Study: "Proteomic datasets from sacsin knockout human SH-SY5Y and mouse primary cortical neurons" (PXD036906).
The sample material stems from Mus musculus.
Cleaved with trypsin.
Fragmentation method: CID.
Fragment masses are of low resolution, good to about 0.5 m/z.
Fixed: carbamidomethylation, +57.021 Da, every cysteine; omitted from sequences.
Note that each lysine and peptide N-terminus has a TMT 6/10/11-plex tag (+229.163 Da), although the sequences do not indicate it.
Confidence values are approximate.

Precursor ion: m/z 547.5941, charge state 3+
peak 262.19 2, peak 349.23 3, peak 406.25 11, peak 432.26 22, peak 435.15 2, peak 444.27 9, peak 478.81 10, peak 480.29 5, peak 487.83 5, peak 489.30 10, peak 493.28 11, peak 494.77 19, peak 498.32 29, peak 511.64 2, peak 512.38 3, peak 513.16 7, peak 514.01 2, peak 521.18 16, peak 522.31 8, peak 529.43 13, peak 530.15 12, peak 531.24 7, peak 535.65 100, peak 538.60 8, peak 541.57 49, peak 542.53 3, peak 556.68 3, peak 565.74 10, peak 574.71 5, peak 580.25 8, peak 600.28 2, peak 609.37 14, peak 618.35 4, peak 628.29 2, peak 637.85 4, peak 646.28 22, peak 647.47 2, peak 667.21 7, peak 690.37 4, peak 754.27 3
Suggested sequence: GGTGGSPGSSSSSGSSR
Posterior probability: 99%
Close rivals: nothing close
Calculated mass: 1639.7601 Da; Precursor error: +0.3 ppm; Explained intensity: 37%; Protein match: Protein phosphatase 1 regulatory subunit 14C (Ppp1r14c, Q8R4S0); Protein positions: 28-44; Organism: Mus musculus; Measured neutral mass: 1639.760 Da
Fragment annotation: 262.19 y2, 349.23 y3, 406.25 y4, 493.28 y5, 580.25 y6, 667.21 y7, 754.27 y8, 498.32 y11²⁺, 646.28 b6, 444.27 b9²⁺, 487.83 b10²⁺, 574.71 b12²⁺, 690.37 b15²⁺, 489.30 y11-H2O²⁺, 478.81 b10-H2O²⁺, 565.74 b12-H2O²⁺, 609.37 b13-H2O²⁺, 637.85 b14-H2O²⁺, 647.47 b6 iso1